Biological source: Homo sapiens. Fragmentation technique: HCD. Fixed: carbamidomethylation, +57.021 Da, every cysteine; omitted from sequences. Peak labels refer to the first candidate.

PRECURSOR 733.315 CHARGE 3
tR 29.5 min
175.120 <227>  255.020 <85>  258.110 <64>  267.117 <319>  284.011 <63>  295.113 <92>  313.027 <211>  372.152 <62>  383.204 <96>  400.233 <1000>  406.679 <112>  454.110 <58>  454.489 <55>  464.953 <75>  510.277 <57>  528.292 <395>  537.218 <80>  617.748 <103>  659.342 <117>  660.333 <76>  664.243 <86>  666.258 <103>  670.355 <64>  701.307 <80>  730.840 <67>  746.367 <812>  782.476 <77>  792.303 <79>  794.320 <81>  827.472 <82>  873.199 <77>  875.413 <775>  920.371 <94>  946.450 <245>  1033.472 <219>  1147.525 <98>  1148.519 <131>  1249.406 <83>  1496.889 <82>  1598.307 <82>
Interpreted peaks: 175.120 y1 +R, 400.233 y3 +PQ, 528.292 y4 +Q, 659.342 y5 +M, 746.367 y6 +S, 875.413 y7 +E, 946.450 y8 +A, 1033.472 y9 +S, 1147.525 y10 +N, 295.113 b2 +MY, 537.218 b4 +NQ, 666.258 b5 +E, 794.320 b6 +Q, 383.204 y3-NH3, 267.117 a2, 258.110 int. QE, 372.152 int. NQE, 1148.519 y10 isotope
Putative peptide: MYNQEQQENSAESMQPQR
Assignment confidence: 99%
Modifications: none | Calculated monoisotopic mass: 2196.9164 Da | Bonds covered: 13 of 17 | Protein match: Nuclear receptor subfamily 1 group D member 2 (NR1D2, Q14995) | Protein positions: 266-283 | Taxon: Homo sapiens | Stretches of unproven order: M1-Y2, N3-Q4, Q7-E8, P16-Q17